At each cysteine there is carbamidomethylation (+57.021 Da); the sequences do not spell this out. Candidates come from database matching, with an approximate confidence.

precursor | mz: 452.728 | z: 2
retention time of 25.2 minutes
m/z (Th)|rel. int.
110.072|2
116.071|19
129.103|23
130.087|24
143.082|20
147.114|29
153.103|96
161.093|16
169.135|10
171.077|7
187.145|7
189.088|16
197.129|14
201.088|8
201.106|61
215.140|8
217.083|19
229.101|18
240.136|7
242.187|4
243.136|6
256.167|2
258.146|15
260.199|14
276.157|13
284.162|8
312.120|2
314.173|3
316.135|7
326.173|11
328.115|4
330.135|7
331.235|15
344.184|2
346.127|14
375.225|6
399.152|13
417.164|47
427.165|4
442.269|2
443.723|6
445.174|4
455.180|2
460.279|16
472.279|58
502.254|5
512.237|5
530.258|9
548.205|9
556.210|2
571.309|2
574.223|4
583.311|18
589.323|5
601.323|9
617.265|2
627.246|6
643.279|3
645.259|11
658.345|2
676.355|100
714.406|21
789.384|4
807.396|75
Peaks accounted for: 147.114 y1 | 260.199 y2 | 331.235 y3 | 460.279 y4 | 589.323 y5 | 676.355 y6 | 807.396 y7 | 229.101 b2 | 316.135 b3 | 445.174 b4 | 574.223 b5 | 645.259 b6 | 129.103 y1-H2O | 130.087 y1-NH3 | 242.187 y2-H2O | 442.269 y4-H2O | 571.309 y5-H2O | 658.345 y6-H2O | 789.384 y7-H2O | 427.165 b4-H2O | 556.210 b5-H2O | 627.246 b6-H2O | 201.106 a2 | 617.265 a6 | 443.723 precursor-H2O 2+ | 189.088 int. SE-CO | 201.088 int. EA | 217.083 int. SE | 314.173 int. EAI | 328.115 int. SEE-H2O | 346.127 int. SEE | 417.164 int. SEEA
Call: PMSEEAIK
Confidence: firm, 99%
Mods: none
Calculated mass: 903.4372 Da
Protein: Centrosomal protein of 76 kDa (CEP76, Q8TAP6)
Residues: 490-497
Neutral mass: 903.441 Da

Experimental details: Sample: Homo sapiens. Enzyme used for proteolysis: trypsin. The spectra were recorded with HCD fragmentation.